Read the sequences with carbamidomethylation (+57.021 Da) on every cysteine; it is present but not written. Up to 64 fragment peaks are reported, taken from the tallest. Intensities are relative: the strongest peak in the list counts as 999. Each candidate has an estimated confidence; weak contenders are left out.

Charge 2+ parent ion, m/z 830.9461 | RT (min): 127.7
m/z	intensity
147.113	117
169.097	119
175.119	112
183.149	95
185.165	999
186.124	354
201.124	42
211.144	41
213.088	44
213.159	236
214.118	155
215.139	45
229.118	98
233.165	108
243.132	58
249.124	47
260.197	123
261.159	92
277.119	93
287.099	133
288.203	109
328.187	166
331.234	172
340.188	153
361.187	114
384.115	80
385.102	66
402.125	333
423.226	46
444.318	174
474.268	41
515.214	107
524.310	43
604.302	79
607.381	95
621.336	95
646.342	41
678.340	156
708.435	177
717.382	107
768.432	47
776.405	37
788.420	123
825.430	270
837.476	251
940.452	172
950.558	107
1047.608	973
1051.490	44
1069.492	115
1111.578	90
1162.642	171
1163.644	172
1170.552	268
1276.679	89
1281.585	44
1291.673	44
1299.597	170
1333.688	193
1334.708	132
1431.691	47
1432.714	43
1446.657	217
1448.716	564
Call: VIN(+0.98)GNDPIETYLALK
Est. probability: 99%
Elemental formula: C75H121N17O25
Error: +3.4 ppm
Explained intensity: 62%
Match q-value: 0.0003
Species: Bdellovibrio bacteriovorus
Order taken from the database: V1-I2
Ion assignments: 185.165: a2+, 1047.608: y9+, 1448.716: y13+, 402.125: int N(+0.98)GND, 837.476: y7+, 213.159: b2+, 1333.688: y12+, 708.435: y6+, 444.318: y4+, 1163.644: y10+ isotope, 331.234: y3+, 1162.642: y10+, 328.187: b3+, 340.188: int PIE, 287.099: int N(+0.98)GN, 260.197: y2+, 147.113: y1+, 717.382: int PIETYL, 950.558: y8+, 229.118: int IN(+0.98), 607.381: y5+, 183.149: int PI-CO, 1276.679: y11+, 604.302: int PIETY, 243.132: int IE, 1431.691: y13-NH3+, 215.139: int IE-CO, 213.088: int DP, 524.310: y9++, 201.124: int IN(+0.98)-CO, 211.144: int PI

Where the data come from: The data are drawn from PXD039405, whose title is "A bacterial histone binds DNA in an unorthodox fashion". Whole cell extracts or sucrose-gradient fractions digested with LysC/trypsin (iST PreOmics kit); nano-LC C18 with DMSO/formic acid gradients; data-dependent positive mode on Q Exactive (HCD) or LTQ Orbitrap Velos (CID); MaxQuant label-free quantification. Conditions of this sample: organism: Bdellovibrio bacteriovorus; material: cells; extract: whole cell extract; method: Q Exactive, HCD, 120 min gradient. The protease used was trypsin. How were the ions fragmented? By HCD.